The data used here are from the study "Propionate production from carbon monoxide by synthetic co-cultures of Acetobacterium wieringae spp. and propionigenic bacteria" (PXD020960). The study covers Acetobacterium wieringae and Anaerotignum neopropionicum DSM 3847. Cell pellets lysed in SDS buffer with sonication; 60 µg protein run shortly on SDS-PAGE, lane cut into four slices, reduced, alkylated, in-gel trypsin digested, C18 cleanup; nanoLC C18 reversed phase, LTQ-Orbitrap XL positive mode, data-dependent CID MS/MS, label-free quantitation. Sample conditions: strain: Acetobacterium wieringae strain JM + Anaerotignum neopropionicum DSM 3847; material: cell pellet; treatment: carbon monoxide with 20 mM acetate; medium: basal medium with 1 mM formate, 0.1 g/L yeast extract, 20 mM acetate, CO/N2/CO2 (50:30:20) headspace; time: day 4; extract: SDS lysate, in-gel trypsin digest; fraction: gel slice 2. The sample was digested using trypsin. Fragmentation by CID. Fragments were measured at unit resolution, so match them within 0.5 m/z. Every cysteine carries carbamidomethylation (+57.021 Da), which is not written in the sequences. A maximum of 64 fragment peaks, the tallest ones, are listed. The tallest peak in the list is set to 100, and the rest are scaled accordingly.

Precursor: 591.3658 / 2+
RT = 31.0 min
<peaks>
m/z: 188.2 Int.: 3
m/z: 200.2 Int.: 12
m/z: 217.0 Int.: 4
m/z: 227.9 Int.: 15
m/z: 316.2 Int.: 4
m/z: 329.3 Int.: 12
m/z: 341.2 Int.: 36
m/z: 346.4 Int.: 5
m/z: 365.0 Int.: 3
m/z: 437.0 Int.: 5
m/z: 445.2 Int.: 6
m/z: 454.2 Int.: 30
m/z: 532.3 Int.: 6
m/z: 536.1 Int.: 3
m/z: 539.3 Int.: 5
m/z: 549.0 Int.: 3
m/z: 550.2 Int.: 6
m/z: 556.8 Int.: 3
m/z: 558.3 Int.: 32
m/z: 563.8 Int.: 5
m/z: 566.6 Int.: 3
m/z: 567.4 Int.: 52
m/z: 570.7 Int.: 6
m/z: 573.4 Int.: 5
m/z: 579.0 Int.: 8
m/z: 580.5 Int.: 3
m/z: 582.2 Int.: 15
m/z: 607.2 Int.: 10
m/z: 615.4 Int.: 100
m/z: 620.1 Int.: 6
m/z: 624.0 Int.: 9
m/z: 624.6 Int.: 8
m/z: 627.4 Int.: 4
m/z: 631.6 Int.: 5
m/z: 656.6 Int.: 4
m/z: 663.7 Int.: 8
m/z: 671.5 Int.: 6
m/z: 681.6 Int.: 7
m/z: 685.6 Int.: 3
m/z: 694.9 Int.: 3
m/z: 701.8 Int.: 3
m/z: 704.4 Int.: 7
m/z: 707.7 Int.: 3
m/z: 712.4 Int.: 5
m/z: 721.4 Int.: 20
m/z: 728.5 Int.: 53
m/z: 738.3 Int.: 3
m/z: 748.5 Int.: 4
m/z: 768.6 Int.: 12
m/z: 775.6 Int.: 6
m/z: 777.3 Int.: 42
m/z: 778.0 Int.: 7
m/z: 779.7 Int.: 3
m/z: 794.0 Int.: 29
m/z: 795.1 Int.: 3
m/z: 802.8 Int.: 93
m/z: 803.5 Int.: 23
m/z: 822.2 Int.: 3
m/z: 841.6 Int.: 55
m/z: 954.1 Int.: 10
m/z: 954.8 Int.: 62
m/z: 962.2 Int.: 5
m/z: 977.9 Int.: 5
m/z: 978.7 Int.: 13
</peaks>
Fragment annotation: 558.3 y6, 615.4 y7, 728.5 y8, 841.6 y9, 954.8 y10, 227.9 b2, 341.2 b3, 454.2 b4, 567.4 b5, 721.4 b7, 978.7 b10, 607.2 b6-NH3, 704.4 b7-NH3, 200.2 a2, 582.2 prec-H2O++
Ranking:
1. NIILIGPTGVGK	99%
Mods: none; Formula: C54H96N14O15; Precursor mass error: -0.8 ppm; Bonds covered: 7 of 11; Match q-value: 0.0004; From protein: ATP-dependent protease ATPase subunit ClpY (clpY, A0A1F2PDL3); Position in protein: 52-63; Species: Acetobacterium wieringae; Order taken from the database: N1-I2, T8-V10, G11-K12